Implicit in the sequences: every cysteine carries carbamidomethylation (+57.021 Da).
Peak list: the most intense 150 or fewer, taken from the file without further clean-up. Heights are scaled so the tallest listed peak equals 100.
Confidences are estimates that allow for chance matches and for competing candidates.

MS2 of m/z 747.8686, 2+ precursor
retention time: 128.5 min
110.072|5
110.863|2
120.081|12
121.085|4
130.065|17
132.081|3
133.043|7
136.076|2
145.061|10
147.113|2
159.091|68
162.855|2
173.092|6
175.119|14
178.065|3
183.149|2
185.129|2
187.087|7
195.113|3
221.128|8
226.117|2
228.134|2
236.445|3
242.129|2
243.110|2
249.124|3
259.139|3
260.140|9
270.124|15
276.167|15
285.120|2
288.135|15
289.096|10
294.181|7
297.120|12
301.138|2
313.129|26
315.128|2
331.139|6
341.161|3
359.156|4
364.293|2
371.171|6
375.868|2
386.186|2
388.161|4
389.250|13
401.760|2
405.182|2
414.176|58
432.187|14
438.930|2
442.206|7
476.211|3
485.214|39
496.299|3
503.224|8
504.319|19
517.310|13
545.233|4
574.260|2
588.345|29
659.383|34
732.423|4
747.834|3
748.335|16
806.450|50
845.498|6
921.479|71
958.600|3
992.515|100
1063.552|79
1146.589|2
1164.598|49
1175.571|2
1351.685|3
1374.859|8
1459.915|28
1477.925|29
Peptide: (+43.01)-TWTAADFAAQITR
Reliability: 0.90
PTMs: carbamylation on the N-terminus
Chemical formula: C66H99N19O21
Calculated mass: 1493.7263 Da
Share of listed intensity explained: 73%
Backbone bonds with an ion: 12 of 12
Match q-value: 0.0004
Order not shown by the fragments: none
Labelled peaks: [(992.515, "y_9"), (1063.552, "y_10"), (921.479, "y_8"), (159.091, "immonium W"), (414.176, "b_3-H2O"), (806.450, "y_7"), (1164.598, "y_11"), (485.214, "b_4-H2O"), (659.383, "y_6"), (588.345, "y_5"), (313.129, "b_2-H2O"), (270.124, "int WT-H2O"), (276.167, "y_2"), (288.135, "int WT"), (175.119, "y_1"), (432.187, "b_3"), (517.310, "y_4"), (389.250, "y_3"), (120.081, "immonium F"), (145.061, "b_1"), (260.140, "int WT-CO"), (503.224, "b_4"), (173.092, "int TA"), (331.139, "b_2"), (359.156, "int TAAD"), (259.139, "y_2-NH3"), (1146.589, "y_11-H2O"), (574.260, "b_5")]

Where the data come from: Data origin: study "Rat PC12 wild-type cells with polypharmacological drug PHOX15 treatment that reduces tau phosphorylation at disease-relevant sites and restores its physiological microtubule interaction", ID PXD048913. The analysed material came from Rattus norvegicus. The proteins underwent trypsin digestion. Source instrument: Q Exactive.